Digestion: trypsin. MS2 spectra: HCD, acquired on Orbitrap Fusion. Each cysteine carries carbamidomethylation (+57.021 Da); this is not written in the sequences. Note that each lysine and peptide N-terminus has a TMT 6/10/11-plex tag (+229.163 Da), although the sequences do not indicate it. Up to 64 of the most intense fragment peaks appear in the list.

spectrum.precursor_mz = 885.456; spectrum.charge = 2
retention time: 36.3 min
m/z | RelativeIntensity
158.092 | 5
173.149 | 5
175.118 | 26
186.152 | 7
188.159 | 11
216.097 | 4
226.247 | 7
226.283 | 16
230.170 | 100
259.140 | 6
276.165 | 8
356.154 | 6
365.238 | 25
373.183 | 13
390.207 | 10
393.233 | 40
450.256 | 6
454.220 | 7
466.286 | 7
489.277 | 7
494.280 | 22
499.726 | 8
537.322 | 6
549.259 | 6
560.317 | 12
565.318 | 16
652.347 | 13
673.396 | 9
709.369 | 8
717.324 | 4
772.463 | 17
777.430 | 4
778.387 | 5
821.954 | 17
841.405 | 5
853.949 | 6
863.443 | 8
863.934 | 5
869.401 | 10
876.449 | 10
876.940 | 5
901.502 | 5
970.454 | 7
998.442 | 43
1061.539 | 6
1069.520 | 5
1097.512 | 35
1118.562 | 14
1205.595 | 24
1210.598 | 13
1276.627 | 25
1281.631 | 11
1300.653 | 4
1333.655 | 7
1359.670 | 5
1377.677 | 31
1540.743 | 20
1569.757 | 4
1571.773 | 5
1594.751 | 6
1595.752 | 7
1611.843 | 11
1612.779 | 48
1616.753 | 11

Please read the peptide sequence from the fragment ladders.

Precursor at m/z 885.456 and 2+, hence neutral mass 1768.897 Da.

y series, read from the C-terminus, starting from water plus a proton (19.018):
y1 175.118: +156.100 = R
y2 276.165: +101.047 = T
y3 390.207: +114.042 = N
y4 489.277: +99.070 = V
y5 560.317: +71.040 = A
y6 673.396: +113.079 = L/I
y7 772.463: +99.067 = V
y8 901.502: +129.039 = E
y9 1061.539: +160.037 = C(+57.02)
y10 1118.562: +57.023 = G
y11 1205.595: +87.033 = S
y12 1276.627: +71.032 = A
y13 1377.677: +101.050 = T
From the last y ion to the intact peptide (MH+): 392.23 = Y with the terminal +229.16

We read the b series from the N-terminus, starting from a proton (1.007):
b1 393.233: +392.226 = Y with the terminal +229.16
b2 494.280: +101.047 = T
b3 565.318: +71.038 = A
b4 652.347: +87.029 = S
b5 709.369: +57.022 = G
b6 869.401: +160.032 = C(+57.02)
b7 998.442: +129.041 = E
b8 1097.512: +99.070 = V
b9 1210.598: +113.086 = L/I
b10 1281.631: +71.033 = A

The sequence assigned to this spectrum is YTASGCEVIAVNTR, and its computed mass is 1768.898 Da. The mass differences alone cannot distinguish L from I.

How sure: confident
Fragment matches:
ion	m/z
cleaved tag	230.170
b_7	998.442
b_1	393.233
b_8	1097.512
y_13	1377.677
y_1	175.118
y_12	1276.627
a_1	365.238
y_11	1205.595
b_2	494.280
y_7	772.463
b_3	565.318
y_10	1118.562
b_9	1210.598
y_3-NH3	373.183
b_4	652.347
y_5	560.317
b_10	1281.631
b_6	869.401
y_3	390.207
p-H2O++	876.449
y_6	673.396
b_5	709.369
y_2	276.165
a_2	466.286
a_7	970.454
y_4	489.277
y_2-NH3	259.140
y_9	1061.539
a_3	537.322
a_8	1069.520
p-NH3++	876.940
y_1-NH3	158.092
y_8	901.502
y_13-H2O	1359.670
a_6	841.405
internal NT	216.097